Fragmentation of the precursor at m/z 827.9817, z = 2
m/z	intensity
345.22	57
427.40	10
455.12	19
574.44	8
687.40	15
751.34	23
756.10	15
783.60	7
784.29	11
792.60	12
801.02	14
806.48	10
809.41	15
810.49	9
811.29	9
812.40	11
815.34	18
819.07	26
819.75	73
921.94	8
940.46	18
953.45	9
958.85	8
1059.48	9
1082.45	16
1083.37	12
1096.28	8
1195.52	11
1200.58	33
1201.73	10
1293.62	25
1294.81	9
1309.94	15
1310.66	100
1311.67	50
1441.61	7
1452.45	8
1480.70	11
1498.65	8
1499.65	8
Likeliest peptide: RGGAIPFLQAAIDVAR, probability 99%
Share of listed intensity explained: 68%
Bond coverage: 9 of 15
Source protein: Os06g0231300 protein (Os06g0231300, A3B9X9)
Residues: 41-56
Fragment ions: b13 (1310.66); precursor-NH3^2 (819.75); y3 (345.22); b13+i (1311.67); y11 (1200.58); precursor-H2O^2 (819.07); b13-NH3 (1293.62); b5 (455.12); b9 (940.46); b11 (1082.45); b11+i (1083.37); b8 (812.40); b15 (1480.70); b12 (1195.52); y11+i (1201.73); b13-NH3+i (1294.81); y15 (1498.65); y15+i (1499.65); y14 (1441.61)

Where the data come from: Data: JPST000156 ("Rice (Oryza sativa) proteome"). In terms of species, the sample is from Oryza sativa. Tryptic digests of cultured rice cell proteins, optionally fractionated by SCX or IEF; nanoLC-MS/MS on an LTQ Orbitrap hybrid ion trap-orbitrap. Sample details: material: undifferentiated cultured cells; extract: tryptic digest; fraction: IEF fraction 5. The enzyme used for digestion was trypsin. The peptides were measured on LTQ Orbitrap. Fragment tolerance: 0.5 m/z.